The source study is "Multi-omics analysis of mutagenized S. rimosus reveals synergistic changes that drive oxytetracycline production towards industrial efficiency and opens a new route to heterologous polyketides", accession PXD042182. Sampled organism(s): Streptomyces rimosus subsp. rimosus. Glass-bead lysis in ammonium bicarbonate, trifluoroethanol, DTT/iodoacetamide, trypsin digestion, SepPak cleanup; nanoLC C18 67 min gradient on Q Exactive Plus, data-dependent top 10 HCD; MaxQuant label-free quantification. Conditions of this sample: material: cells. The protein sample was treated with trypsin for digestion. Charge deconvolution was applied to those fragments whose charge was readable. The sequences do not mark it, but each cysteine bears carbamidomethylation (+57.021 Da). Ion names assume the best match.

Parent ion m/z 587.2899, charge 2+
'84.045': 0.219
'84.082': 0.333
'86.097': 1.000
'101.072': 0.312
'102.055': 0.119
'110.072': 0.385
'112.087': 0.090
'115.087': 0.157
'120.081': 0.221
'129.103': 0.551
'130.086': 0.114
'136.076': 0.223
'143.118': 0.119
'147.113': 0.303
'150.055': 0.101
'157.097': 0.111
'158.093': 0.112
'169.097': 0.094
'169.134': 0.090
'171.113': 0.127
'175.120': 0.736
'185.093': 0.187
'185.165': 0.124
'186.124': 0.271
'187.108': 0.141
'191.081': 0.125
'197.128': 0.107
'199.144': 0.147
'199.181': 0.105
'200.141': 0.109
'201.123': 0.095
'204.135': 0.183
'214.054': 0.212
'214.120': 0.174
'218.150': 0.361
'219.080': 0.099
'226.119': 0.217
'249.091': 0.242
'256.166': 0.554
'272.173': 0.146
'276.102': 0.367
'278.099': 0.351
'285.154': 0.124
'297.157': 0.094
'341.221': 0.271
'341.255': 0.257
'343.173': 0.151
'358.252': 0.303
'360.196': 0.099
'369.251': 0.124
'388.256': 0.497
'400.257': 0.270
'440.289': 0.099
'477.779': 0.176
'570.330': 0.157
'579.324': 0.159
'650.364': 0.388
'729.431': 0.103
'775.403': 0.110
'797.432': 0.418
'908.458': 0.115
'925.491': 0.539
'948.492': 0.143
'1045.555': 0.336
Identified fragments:
m/z 175.120: y1
m/z 579.324: y5
m/z 650.364: y6
m/z 797.432: y7
m/z 925.491: y8
m/z 249.091: b2
m/z 158.093: y1-NH3
m/z 908.458: y8-NH3
m/z 185.093: b2-CH4SO
m/z 84.045: immonium Q-NH3
m/z 101.072: immonium Q
m/z 112.087: immonium R-NH3
m/z 120.081: immonium F
m/z 136.076: immonium Y
Likeliest peptide: TM(+15.99)QFAYVAAR, probability 99%
PTMs: oxidation on M2; Calculated mass: 1172.5648 Da; Error: +0.4 ppm; Bonds covered: 5 of 9; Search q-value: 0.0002; Organism: Streptomyces rimosus; Precursor neutral mass: 1172.565 Da; Order taken from the database: T1-M2, Y6-A9